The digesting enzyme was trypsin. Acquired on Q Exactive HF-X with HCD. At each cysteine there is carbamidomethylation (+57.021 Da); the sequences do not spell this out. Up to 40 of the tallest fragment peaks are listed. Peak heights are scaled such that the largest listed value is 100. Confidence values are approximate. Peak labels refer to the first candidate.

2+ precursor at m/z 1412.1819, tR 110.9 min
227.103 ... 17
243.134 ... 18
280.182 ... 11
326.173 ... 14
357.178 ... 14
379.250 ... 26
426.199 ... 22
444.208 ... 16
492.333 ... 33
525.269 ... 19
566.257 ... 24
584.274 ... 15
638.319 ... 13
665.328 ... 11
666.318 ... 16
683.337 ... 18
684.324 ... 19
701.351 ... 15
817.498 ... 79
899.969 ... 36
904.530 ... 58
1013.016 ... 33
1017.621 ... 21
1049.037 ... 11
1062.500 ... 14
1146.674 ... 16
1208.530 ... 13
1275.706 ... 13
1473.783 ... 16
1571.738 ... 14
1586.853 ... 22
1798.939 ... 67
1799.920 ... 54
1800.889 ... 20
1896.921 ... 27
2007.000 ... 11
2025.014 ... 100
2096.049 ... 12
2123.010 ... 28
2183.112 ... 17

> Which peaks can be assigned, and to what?
280.182,y2 +EK[Label:2H(4)]
379.250,y3 +V
492.333,y4 +I
817.498,y7 +PEV
904.530,y8 +S
1017.621,y9 +L
1146.674,y10 +E
1275.706,y11 +E
1571.738,y13 +S[Phospho]E
1896.921,y16 +PDI
2123.010,y18 +PE
243.134,b2 +LE
357.178,b3 +N
444.208,b4 +S
701.351,b7 +VSA
1473.783,y13-H3PO4
1586.853,y14-H3PO4
1798.939,y16-H3PO4
899.969,y16-H3PO4 2+
2025.014,y18-H3PO4
1013.016,y18-H3PO4 2+
2096.049,y19-H3PO4
2183.112,y20-H3PO4
426.199,b4-H2O
525.269,b5-H2O
683.337,b7-H2O
684.324,b7-NH3
227.103,internal PE
326.173,internal PDI

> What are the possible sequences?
{"LENSVSAPEPDIS[Phospho]EEELSPEVIVEK[Label:2H(4)]": 0.99}

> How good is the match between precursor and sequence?
The theoretical m/z is 1412.1723, which gives an error of +6.8 ppm.